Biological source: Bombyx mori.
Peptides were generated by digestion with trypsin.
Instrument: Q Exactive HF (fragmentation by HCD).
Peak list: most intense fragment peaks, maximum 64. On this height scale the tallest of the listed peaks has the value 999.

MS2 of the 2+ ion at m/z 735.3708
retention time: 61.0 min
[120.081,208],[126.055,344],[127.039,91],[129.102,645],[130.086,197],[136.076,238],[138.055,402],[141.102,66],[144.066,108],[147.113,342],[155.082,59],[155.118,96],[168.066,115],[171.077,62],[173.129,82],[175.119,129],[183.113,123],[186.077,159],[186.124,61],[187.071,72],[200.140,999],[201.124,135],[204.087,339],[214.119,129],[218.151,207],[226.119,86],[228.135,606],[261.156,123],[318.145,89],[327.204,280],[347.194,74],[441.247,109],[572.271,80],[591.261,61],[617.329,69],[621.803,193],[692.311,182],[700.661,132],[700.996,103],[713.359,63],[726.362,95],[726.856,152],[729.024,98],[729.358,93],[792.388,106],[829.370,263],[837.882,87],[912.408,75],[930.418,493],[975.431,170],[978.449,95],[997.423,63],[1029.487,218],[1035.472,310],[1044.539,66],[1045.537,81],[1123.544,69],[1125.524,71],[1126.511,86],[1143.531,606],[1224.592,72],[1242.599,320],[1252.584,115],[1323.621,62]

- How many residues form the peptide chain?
  The peptide is 13 residues long.

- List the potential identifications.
  NLVNVTHTEDEAK
How sure: secure, 99%

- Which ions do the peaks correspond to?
  129.10: y1-H2O
130.09: y1-NH3
147.11: y1
186.12: internal VN-CO
200.14: a2
201.12: y2-NH3
214.12: internal VN
218.15: y2
228.14: b2
327.20: b3
347.19: y3
441.25: b4
572.27: y10++
591.26: y5
621.80: y11++
692.31: y6
726.36: precursor-H2O++
726.86: precursor-NH3++
829.37: y7
912.41: y8-H2O
930.42: y8
1029.49: y9
1123.54: b10
1125.52: y10-H2O
1126.51: y10-NH3
1143.53: y10
1224.59: y11-H2O
1242.60: y11
1252.58: b11
1323.62: b12

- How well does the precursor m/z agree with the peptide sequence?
  m/z (calc) = 735.3652; error = +7.7 ppm.

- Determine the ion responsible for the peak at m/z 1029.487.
  The ion y9 gives the peak at m/z 1029.487; it corresponds to the last 9 residues (VTHTEDEAK), charge 1+.

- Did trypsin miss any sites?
  Zero.